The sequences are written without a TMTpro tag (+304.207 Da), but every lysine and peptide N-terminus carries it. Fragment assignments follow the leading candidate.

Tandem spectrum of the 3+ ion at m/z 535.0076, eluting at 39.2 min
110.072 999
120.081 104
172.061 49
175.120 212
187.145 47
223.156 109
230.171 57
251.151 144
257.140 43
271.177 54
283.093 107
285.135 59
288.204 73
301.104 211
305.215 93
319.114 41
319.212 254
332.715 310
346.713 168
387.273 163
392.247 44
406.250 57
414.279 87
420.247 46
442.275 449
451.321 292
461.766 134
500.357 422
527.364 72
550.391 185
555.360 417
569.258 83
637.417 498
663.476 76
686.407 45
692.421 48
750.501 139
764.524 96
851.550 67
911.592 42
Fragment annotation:
* 110.072 = Imm-H
* 120.081 = Imm-F
* 223.156 = internal LH-CO
* 251.151 = internal LH
* 257.140 = internal HF-CO
* 285.135 = internal HF
* 305.215 = whole tag
* 346.713 = b3++
* 414.279 = a1
* 420.247 = b4++
* 442.275 = b1
* 451.321 = y1
* 461.766 = b5-H2O++
* 527.364 = a2
* 550.391 = y2
* 555.360 = b2
* 663.476 = y3
* 692.421 = b3
* 764.524 = y4
* 911.592 = y5
Suggested sequence: HLHFTLVK
Estimated probability: 99%
Alternative assignments: none
PTMs: only the fixed ones | Molecular formula: C64[13C]14H125N15[15N]4O16 | Calculated monoisotopic mass: 1601.9903 Da | Precursor error: +6.7 ppm | Explained intensity: 56% | Bonds covered: 7 of 7 | Stretches of unproven order: none

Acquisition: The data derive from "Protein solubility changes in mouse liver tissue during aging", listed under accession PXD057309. The sample analysed here came from Mus musculus. Recorded for this sample: run type: fraction series; material: liver; fraction: 22. Proteins were digested with trypsin. Spectra from Orbitrap Exploris 480, fragmentation method HCD.